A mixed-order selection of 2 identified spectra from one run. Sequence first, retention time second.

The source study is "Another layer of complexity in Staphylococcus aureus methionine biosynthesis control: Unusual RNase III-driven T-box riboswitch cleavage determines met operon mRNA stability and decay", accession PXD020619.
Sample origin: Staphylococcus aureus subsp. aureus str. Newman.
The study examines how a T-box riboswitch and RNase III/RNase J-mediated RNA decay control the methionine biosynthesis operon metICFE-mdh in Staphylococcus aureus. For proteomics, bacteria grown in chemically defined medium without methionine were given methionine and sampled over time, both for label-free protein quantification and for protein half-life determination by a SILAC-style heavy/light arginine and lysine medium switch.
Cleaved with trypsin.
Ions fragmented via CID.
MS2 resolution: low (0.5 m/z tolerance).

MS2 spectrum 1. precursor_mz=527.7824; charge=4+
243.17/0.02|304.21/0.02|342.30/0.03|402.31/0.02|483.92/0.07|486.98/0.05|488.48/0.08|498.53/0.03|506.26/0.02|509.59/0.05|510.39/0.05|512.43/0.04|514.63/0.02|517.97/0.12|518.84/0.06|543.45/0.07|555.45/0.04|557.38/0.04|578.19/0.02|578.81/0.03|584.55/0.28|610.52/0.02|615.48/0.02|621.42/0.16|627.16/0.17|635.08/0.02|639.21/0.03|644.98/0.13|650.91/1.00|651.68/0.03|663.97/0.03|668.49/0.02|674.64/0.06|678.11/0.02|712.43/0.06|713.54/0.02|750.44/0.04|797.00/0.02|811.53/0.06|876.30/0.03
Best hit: SAAQSLSHQILTEGKPAVDR (high)
Matched peaks:
y5	557.38
y9++	486.98
y10++	543.45
y12++	663.97
y16++	876.30
y16+++	584.55
y18+++	650.91
b14++	712.43
y14+++ or b15+++	517.97
y17-H2O+++ or y17-NH3+++	621.42
y17+++ or b7-H2O	627.16
Recorded at 59.7 min

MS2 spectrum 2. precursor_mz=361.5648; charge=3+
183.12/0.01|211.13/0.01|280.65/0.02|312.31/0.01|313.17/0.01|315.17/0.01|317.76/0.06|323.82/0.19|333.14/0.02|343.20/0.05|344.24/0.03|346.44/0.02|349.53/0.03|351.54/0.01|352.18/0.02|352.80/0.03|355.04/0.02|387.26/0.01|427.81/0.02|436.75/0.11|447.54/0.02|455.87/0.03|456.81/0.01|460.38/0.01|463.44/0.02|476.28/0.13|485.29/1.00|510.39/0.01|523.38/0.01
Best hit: IPVIHSLPAK(+8.01) (fairly high)
Matched peaks:
y8++	436.75
y9++	485.29
y8-H2O++	427.81
y9-H2O++	476.28
b9-H2O++	455.87
y9+++ or b6++	323.82
Recorded at 48.1 min